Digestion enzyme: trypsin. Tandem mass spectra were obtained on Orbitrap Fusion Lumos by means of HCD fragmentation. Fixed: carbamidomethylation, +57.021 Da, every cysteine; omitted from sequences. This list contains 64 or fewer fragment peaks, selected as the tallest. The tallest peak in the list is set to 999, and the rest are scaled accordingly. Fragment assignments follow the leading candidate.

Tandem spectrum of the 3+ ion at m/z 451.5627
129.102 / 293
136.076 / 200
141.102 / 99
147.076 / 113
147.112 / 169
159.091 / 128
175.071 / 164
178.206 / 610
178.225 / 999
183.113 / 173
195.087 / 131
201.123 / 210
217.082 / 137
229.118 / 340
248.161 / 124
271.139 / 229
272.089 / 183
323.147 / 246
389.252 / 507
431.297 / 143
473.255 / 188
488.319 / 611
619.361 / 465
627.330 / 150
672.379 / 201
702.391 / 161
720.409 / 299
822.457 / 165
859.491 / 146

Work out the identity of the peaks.
147.11,y1 +K
389.25,y2 +K[GG]
488.32,y3 +V
619.36,y4 +M
720.41,y5 +T
229.12,b2 +LD
129.10,y1-18
702.39,y5-18
201.12,a2
473.26,int. MVK[GG]

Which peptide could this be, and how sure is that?
LDSSETTMVK[GG]K
Posterior probability: 98%
Lower-ranked matches: none

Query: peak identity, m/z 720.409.
The ion observed at m/z 720.409 is y5. It represents the last 5 residues (TMVKK), charge 1+.

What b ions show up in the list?
b2.

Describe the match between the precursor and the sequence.
m/z calculated: 451.5624. Resulting error: +0.7 ppm.